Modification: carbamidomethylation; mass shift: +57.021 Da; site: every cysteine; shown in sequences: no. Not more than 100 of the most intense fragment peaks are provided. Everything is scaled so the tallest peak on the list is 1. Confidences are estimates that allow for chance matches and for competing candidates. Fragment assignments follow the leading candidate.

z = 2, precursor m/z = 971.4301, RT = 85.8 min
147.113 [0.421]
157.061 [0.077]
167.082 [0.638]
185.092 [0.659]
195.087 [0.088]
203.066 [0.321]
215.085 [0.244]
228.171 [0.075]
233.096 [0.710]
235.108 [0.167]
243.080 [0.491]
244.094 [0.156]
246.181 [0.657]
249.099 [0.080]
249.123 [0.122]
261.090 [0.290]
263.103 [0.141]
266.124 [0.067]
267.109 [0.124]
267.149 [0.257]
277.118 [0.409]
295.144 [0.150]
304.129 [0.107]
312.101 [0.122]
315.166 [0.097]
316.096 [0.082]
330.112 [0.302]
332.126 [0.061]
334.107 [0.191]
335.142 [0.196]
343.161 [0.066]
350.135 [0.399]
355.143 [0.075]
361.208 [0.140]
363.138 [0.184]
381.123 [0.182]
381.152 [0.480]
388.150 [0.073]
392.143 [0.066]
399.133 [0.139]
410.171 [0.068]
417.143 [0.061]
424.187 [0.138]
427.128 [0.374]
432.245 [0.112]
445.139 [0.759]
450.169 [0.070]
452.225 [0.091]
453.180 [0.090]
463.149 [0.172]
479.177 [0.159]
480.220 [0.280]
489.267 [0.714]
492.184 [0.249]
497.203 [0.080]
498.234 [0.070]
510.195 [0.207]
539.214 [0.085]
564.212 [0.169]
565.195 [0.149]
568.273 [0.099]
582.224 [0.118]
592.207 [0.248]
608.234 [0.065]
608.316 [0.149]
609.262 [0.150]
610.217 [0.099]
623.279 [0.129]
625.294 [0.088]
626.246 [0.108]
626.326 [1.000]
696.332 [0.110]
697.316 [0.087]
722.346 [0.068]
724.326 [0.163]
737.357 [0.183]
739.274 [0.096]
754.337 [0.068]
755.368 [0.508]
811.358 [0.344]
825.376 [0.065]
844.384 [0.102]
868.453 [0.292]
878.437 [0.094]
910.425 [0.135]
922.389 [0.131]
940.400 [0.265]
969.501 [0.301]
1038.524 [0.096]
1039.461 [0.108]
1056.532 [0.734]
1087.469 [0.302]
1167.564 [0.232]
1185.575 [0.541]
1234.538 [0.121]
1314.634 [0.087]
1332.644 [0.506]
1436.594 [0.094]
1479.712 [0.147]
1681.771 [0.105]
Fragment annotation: y1 +K at 147.113; y2 +V at 246.181; y3 +D at 361.208; y4 +A at 432.245; y5 +G at 489.267; y6 +H at 626.326; y7 +E at 755.368; y8 +I at 868.453; y9 +T at 969.501; y10 +S at 1056.532; y11 +E at 1185.575; y12 +F at 1332.644; y13 +F at 1479.712; y15 +SD at 1681.771; b2 +EM at 261.090; b4 +SD at 463.149; b5 +F at 610.217; y2-H2O at 228.171; y6-H2O at 608.316; y7-H2O at 737.357; y10-H2O at 1038.524; y11-H2O at 1167.564; y12-H2O at 1314.634; b2-H2O at 243.080; b3-H2O at 330.112; b4-H2O at 445.139; b5-H2O at 592.207; b6-H2O at 739.274; a2 at 233.096; a5 at 582.224; internal-HG at 195.087; internal-SD at 203.066; internal-DF-CO at 235.108; internal-GAD at 244.094; internal-EH-H2O at 249.099; internal-FE-CO at 249.123; internal-DF at 263.103; internal-HGA at 266.124; internal-EH at 267.109; internal-FF-CO at 267.149; internal-FE at 277.118; internal-FF at 295.144; internal-MSD-H2O at 316.096; internal-SDF-H2O at 332.126; internal-MSD at 334.107; internal-GADV at 343.161; internal-SDF at 350.135; internal-HGAD at 381.152; internal-DFF at 410.171; internal-FFE at 424.187; internal-SDFF at 497.203; internal-DFFE at 539.214
Leading candidate: EMSDFFESTIEHGADVK - very high, 99%
Chemical formula: C84H124N20O31S
Precursor mass error: -0.3 ppm
Matched intensity: 64%
Bonds covered: 14 of 16
From protein: Aspartyl/glutamyl-tRNA(Asn/Gln) amidotransferase subunit B (gatB, Q9RF06)
Order not fixed by the main ion series: E1-M2, S3-D4

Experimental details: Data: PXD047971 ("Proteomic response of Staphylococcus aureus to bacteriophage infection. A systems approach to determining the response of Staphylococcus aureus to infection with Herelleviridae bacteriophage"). Organism: Staphylococcus aureus. Sample details: strain: SA191REV (sequence type 239); material: cells; medium: LB. The peptides result from digestion with trypsin. Instrument | Q Exactive HF.